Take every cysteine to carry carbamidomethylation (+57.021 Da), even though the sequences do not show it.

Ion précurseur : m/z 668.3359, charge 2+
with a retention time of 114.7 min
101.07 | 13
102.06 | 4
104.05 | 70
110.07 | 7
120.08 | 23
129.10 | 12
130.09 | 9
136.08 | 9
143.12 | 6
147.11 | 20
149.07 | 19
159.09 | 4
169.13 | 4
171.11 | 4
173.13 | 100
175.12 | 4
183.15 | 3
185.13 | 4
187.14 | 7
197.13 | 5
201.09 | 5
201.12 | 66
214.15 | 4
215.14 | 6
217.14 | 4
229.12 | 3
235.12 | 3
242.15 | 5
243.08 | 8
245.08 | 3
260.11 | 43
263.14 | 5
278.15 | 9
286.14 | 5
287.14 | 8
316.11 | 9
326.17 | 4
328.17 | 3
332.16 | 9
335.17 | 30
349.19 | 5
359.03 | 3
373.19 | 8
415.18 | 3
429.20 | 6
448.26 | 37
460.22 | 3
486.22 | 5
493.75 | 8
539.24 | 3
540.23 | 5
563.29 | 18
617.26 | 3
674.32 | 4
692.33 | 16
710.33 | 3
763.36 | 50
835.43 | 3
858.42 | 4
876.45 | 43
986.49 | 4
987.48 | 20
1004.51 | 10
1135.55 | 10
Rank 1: SLMQLAEDLGMK [confident, 99%]
Chemical formula: C56H98N14O19S2
Precursor mass error: -0.1 ppm
Matched intensity: 81%
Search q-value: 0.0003
Measured neutral mass: 1334.657 Da
Assigned peaks:
101.07 | 13 = Q immonium
102.06 | 4 = E immonium
104.05 | 70 = M immonium
110.07 | 7 = unknown
120.08 | 23 = unknown
129.10 | 12 = y1-H2O
130.09 | 9 = y1-NH3
136.08 | 9 = unknown
143.12 | 6 = internal LG-CO
147.11 | 20 = y1
149.07 | 19 = unknown
159.09 | 4 = unknown
169.13 | 4 = unknown
171.11 | 4 = internal LG
173.13 | 100 = a2
175.12 | 4 = unknown
183.15 | 3 = unknown
185.13 | 4 = internal LA
187.14 | 7 = unknown
197.13 | 5 = unknown
201.09 | 5 = internal AE
201.12 | 66 = b2
214.15 | 4 = internal QL-CO
215.14 | 6 = unknown
217.14 | 4 = unknown
229.12 | 3 = internal DL
235.12 | 3 = unknown
242.15 | 5 = internal QL
243.08 | 8 = unknown
245.08 | 3 = internal ED
260.11 | 43 = internal MQ
263.14 | 5 = unknown
278.15 | 9 = y2
286.14 | 5 = internal DLG
287.14 | 8 = unknown
316.11 | 9 = internal AED
326.17 | 4 = unknown
328.17 | 3 = unknown
332.16 | 9 = b3
335.17 | 30 = y3
349.19 | 5 = unknown
359.03 | 3 = unknown
373.19 | 8 = internal LMQ
415.18 | 3 = internal EDLG
429.20 | 6 = internal LAED
448.26 | 37 = y4
460.22 | 3 = b4
486.22 | 5 = unknown
493.75 | 8 = y9-H2O++
539.24 | 3 = unknown
540.23 | 5 = unknown
563.29 | 18 = y5
617.26 | 3 = unknown
674.32 | 4 = y6-H2O
692.33 | 16 = y6
710.33 | 3 = unknown
763.36 | 50 = y7
835.43 | 3 = unknown
858.42 | 4 = unknown
876.45 | 43 = y8
986.49 | 4 = y9-H2O
987.48 | 20 = y9-NH3
1004.51 | 10 = y9
1135.55 | 10 = y10

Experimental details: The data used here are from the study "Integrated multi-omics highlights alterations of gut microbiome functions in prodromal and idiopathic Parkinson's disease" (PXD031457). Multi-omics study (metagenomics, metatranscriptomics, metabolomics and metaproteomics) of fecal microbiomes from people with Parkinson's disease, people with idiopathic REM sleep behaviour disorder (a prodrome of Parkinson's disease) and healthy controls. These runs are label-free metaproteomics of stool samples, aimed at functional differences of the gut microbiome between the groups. The sample: organism: human gut metagenome; material: feces. enzyme=trypsin. Measured on Q Exactive HF.